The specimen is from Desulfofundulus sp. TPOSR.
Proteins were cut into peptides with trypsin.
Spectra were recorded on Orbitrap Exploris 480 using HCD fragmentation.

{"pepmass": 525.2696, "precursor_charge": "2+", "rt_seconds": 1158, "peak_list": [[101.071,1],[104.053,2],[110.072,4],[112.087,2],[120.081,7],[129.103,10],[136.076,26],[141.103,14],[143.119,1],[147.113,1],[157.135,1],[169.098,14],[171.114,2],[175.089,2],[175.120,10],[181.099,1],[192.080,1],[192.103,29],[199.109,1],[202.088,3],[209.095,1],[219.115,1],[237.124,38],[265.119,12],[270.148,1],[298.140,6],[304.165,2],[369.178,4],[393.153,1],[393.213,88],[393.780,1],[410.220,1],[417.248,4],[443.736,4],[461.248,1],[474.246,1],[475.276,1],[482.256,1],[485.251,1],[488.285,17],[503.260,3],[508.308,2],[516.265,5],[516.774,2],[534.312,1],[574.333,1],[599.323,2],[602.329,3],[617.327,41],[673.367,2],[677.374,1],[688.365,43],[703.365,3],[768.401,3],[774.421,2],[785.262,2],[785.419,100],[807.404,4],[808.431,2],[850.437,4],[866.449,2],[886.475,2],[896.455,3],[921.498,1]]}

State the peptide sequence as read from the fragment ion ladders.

Neutral mass 1048.525 Da (precursor m/z 525.2696, 2+).

Stepping through the y ions from the C-terminus, beginning from water plus a proton (19.018):
y1 175.120: +156.102 = R
y2 304.165: +129.045 = E
y3 417.248: +113.083 = L/I
y4 488.285: +71.037 = A
y5 617.327: +129.042 = E
y6 688.365: +71.038 = A
y7 785.419: +97.054 = P
y8 886.475: +101.056 = T
End of the y ladder to MH+: 163.06 = Y

The matching peptide is YTPAEALER; 1048.519 Da is its calculated mass. Telling L from I takes more than these masses.

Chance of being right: 99%
Peak annotations: 175.120 -> y1, 304.165 -> y2, 417.248 -> y3, 488.285 -> y4, 617.327 -> y5, 688.365 -> y6, 785.419 -> y7, 393.213 -> y7 2+, 886.475 -> y8, 443.736 -> y8 2+, 265.119 -> b2, 599.323 -> y5-H2O, 237.124 -> a2, 516.265 -> p-H2O 2+, 141.103 -> internal PA-CO, 169.098 -> internal PA, 171.114 -> internal TP-CO, 181.099 -> internal TP-H2O, 199.109 -> internal TP, 270.148 -> internal TPA, 298.140 -> internal PAE, 369.178 -> internal PAEA, 112.087 -> immonium R-NH3, 136.076 -> immonium Y